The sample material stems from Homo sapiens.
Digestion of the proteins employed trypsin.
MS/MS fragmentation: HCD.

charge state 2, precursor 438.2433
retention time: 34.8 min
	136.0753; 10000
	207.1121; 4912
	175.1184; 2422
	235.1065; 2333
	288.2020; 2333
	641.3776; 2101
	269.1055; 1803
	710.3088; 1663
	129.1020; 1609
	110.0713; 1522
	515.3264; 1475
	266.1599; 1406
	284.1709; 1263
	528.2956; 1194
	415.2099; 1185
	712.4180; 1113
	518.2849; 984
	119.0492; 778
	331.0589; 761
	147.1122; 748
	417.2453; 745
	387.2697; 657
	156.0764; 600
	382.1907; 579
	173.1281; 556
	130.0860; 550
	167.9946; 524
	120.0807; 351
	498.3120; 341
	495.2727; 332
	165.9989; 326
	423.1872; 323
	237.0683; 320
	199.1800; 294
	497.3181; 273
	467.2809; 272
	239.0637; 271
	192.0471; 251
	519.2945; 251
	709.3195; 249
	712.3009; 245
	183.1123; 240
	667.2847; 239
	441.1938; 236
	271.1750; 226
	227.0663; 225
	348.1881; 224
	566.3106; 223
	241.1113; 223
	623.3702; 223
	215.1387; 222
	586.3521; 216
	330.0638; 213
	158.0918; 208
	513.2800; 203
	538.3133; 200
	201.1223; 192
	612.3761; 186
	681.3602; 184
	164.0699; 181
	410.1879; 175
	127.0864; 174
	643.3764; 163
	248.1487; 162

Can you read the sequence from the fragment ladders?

The precursor sits at m/z 438.2433 with charge 2+, so the neutral mass is 874.472 Da.

y series (read from the C-terminus; start 19.018, water plus a proton):
y1 147.1122: +128.0944 = K
y2 284.1709: +137.0587 = H
y3 415.2099: +131.0390 = M
y4 528.2956: +113.0857 = L/I
y5 641.3776: +113.0820 = L/I
y6 712.4180: +71.0404 = A
The last y ion falls 163.06 short of MH+, which corresponds to Y

b ions: N-terminus first, starting mass one proton (1.007):
b2 235.1065: +234.0992 = a gap consistent with A + Y, or F + S, or H + P
b3 348.1881: +113.0816 = L/I

Calculated mass 874.473 Da; matched peptide YALIMHK. The steps do not tell L from I, so the letters chosen there are not shown by the ladders.

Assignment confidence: almost certain, 99%
Explained peaks: [(110.0713, "H immonium"), (129.1020, "y1-H2O"), (130.0860, "y1-NH3"), (136.0753, "Y immonium"), (147.1122, "y1"), (207.1121, "a2"), (235.1065, "b2"), (241.1113, "internal MH-CO"), (266.1599, "y2-H2O"), (269.1055, "internal MH"), (284.1709, "y2"), (348.1881, "b3"), (382.1907, "internal IMH"), (415.2099, "y3"), (495.2727, "internal LIMH"), (528.2956, "y4"), (641.3776, "y5"), (712.4180, "y6")]